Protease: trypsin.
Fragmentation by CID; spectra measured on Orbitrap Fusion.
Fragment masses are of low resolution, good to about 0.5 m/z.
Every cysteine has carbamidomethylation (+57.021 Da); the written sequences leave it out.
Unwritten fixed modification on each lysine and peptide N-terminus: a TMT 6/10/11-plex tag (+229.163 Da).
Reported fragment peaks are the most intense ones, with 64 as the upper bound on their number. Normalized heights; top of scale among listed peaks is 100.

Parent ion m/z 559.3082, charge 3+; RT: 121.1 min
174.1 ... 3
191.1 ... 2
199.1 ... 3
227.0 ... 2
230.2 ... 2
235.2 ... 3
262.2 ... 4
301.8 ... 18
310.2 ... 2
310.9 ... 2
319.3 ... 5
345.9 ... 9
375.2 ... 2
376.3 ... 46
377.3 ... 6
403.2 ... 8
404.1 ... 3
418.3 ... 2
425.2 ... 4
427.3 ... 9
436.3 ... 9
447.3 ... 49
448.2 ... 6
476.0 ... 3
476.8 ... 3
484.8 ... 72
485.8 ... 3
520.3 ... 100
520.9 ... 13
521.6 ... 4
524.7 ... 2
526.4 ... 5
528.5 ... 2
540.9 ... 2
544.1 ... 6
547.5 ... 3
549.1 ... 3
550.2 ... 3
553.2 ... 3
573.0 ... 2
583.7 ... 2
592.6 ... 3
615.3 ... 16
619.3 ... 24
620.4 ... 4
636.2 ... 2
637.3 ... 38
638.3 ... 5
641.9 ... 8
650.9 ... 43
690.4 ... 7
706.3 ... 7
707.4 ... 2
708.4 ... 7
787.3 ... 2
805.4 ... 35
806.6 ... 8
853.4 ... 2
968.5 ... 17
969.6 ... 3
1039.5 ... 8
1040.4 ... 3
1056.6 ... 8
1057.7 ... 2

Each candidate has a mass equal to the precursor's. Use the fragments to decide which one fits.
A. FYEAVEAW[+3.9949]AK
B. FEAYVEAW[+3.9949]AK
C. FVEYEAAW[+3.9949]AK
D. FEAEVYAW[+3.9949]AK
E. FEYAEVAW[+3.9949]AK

Best fit: D
Totals of matched b and y ions: 8 for A, 9 for B, 9 for C, 12 for D and 9 for E.

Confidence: 90%
Ions assigned:
319.3,y3^2
376.3,y1
403.2,b5^2
436.3,y5^2
447.3,y2
448.2,y2 13C
484.8,b6^2
520.3,b7^2
550.2,y7^2
615.3,b8^2
619.3,y3-H2O
637.3,y3
638.3,y3 13C
690.4,y4-H2O
706.3,b4
707.4,b4 13C
708.4,y4
805.4,b5
806.6,b5 13C
968.5,b6
969.6,b6 13C
1039.5,b7
1040.4,b7 13C